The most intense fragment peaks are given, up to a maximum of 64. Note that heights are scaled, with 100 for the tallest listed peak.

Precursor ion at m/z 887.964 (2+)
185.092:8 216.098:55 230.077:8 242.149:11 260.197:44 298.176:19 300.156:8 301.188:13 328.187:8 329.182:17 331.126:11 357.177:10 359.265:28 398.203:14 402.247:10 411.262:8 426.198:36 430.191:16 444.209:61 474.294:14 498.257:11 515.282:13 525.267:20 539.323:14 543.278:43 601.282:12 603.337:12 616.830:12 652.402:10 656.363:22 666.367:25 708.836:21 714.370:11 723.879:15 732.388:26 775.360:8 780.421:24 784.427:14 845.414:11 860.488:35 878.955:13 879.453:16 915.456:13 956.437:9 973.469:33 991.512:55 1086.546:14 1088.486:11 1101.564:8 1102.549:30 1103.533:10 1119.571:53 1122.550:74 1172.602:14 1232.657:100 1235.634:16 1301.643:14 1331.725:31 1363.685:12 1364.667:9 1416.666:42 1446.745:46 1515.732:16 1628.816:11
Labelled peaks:
260.20 → y2+
359.27 → y3+
474.29 → y4+
603.34 → y5+
991.51 → y8+
1119.57 → y9+
1232.66 → y10+
616.83 → y10++
1331.73 → y11+
666.37 → y11++
1446.75 → y12+
723.88 → y12++
780.42 → y13++
216.10 → b3+
329.18 → b4+
444.21 → b5+
543.28 → b6+
656.36 → b7+
784.43 → b8+
915.46 → b9+
1172.60 → b11+
1301.64 → b12+
1416.67 → b13+
708.84 → b13++
1515.73 → b14+
1628.82 → b15+
714.37 → y6-H2O+
1101.56 → y9-H2O+
1102.55 → y9-NH3+
426.20 → b5-H2O+
525.27 → b6-H2O+
301.19 → a4+
515.28 → a6+
878.96 → prec-H2O++
879.45 → prec-NH3++
242.15 → internal-LQ
300.16 → internal-ALD
328.19 → internal-LDV
357.18 → internal-GALD
Interpretation: SGALDVLQMKEEDVLK (high)
Mods: none; Theoretical neutral mass: 1773.9183 Da; Measured neutral mass: 1773.913 Da

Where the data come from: Sample species: Homo sapiens. Sample details: run type: fraction series; material: cell lysate tryptic digest; method: 2D SCX-RP UHPLC-MS/MS, long gradients; fraction: SCX 50 mM salt step. The protein sample was treated with trypsin for digestion. Precursor fragmentation: HCD.